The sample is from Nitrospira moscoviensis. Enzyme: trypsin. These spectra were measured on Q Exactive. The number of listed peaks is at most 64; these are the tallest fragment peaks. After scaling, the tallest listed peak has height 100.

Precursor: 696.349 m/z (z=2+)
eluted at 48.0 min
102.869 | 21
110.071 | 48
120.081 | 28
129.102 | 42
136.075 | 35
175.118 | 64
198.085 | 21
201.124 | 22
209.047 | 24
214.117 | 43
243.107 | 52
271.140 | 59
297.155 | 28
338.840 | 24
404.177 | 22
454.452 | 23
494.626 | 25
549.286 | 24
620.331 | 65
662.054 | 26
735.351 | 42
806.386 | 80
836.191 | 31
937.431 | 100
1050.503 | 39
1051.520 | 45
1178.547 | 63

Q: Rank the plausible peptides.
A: VNGALMADASSSIR
Confidence in the match: 99%

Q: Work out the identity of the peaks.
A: y1 = 175.118 | internal SI = 201.124 | b2 = 214.117 | internal NGA = 243.107 | b3 = 271.140 | y5 = 549.286 | y6 = 620.331 | y7 = 735.351 | y8 = 806.386 | y9 = 937.431 | y10 = 1050.503

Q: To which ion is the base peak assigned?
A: m/z 937.431 is due to y9, that is, the last 9 residues (MADASSSIR), charge 1+.

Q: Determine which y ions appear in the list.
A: y1, y5, y6, y7, y8, y9 and y10.

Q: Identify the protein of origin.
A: Putative long-chain fatty acid outer membrane transporter (NITMOv2_1031, A0A0K2GA58), residues 260 to 273.

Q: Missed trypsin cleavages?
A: Zero.